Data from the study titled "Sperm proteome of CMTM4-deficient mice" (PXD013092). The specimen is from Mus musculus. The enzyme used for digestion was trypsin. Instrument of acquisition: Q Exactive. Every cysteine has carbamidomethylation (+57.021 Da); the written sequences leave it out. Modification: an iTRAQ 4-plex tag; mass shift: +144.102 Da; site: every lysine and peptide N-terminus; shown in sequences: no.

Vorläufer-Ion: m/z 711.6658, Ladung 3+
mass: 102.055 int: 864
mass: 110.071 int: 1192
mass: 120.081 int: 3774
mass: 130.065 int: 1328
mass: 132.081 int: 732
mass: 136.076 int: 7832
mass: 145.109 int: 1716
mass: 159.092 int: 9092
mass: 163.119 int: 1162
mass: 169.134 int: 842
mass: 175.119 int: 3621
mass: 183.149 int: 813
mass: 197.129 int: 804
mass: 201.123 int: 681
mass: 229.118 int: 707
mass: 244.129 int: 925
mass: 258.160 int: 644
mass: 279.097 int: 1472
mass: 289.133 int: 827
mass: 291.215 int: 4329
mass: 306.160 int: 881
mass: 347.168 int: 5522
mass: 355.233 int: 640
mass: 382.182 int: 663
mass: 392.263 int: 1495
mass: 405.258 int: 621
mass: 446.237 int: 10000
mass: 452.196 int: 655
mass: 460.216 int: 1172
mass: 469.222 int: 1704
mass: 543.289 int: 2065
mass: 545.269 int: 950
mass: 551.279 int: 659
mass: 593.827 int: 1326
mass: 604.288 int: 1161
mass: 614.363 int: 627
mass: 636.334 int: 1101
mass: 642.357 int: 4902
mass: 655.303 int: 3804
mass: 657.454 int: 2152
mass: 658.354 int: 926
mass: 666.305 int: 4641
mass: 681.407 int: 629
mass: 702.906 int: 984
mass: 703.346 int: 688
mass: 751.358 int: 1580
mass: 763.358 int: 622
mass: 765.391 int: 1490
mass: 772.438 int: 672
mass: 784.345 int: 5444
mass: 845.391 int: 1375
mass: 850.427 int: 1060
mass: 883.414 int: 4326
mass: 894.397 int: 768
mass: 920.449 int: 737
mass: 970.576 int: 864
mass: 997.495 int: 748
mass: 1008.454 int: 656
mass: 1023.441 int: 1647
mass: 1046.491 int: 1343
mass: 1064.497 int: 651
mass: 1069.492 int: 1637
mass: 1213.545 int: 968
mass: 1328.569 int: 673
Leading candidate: SDVPVYDGSWVEWYMR
Chance of being right: 99%
Theoretical neutral mass: 2131.9795 Da
Error: -1.8 ppm
Bond coverage: 13 of 15
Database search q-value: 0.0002
From protein: 3-mercaptopyruvate sulfurtransferase (Mpst, Q99J99)
Position in protein: 267-282
Species: Mus musculus
Precursor neutral mass: 2131.976 Da
Order taken from the database: S1-D2, G8-S9
What each peak is: 102.055 [immonium E]; 136.076 [immonium Y]; 145.109 [intact tag]; 159.092 [immonium W]; 169.134 [internal-VP-CO]; 175.119 [y1]; 197.129 [internal-VP]; 201.123 [internal-VE-CO]; 229.118 [internal-VE]; 279.097 [internal-YD]; 289.133 [y2-NH3]; 306.160 [y2]; 347.168 [b2]; 446.237 [b3]; 452.196 [y3-NH3]; 469.222 [y3]; 543.289 [b4]; 614.363 [a5]; 642.357 [b5]; 655.303 [y4]; 784.345 [y5]; 883.414 [y6]; 920.449 [b7]; 1046.491 [b9-H2O]; 1064.497 [b9]; 1069.492 [y7]; 1213.545 [y9]; 1328.569 [y10]